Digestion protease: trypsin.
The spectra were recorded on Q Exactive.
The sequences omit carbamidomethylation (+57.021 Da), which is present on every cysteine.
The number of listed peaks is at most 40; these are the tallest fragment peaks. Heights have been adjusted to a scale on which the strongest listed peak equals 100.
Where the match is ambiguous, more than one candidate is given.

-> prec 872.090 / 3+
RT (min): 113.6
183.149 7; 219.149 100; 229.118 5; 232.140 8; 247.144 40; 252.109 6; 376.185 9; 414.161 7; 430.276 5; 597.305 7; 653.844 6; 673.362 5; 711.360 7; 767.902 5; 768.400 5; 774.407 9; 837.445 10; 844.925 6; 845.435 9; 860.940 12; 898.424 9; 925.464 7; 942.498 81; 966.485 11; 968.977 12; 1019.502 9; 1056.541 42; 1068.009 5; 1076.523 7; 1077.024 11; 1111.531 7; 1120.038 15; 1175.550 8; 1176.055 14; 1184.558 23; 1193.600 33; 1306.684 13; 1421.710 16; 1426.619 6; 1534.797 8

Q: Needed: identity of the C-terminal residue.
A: Arginine (R).

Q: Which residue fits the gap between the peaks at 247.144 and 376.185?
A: The two peaks differ by 129.041; this matches glutamate (E), residue mass 129.043.

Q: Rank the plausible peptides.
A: FVESNTSEWLDIHNPATNEVVGR
Assignment confidence: 0.99

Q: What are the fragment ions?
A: 219.149 -> a2, 229.118 -> internal VE, 232.140 -> y2, 247.144 -> b2, 252.109 -> internal HN, 376.185 -> b3, 430.276 -> y4, 597.305 -> y11^2, 653.844 -> y12^2, 673.362 -> y6, 711.360 -> y13^2, 767.902 -> y14^2, 768.400 -> y14^2 M+1, 774.407 -> y7, 860.940 -> y15^2, 925.464 -> y16^2, 942.498 -> y9, 968.977 -> y17^2, 1019.502 -> y18^2, 1056.541 -> y10, 1068.009 -> y19-NH3^2, 1076.523 -> y19^2, 1077.024 -> y19^2 M+1, 1111.531 -> y20-NH3^2, 1120.038 -> y20^2, 1176.055 -> y21-NH3^2, 1184.558 -> y21^2, 1193.600 -> y11, 1306.684 -> y12, 1421.710 -> y13, 1534.797 -> y14

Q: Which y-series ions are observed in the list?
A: y2, y4, y6, y7, y9, y10, y11, y12, y13, y14, y15, y16, y17, y18, y19, y20 and y21.

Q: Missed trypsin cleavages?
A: None.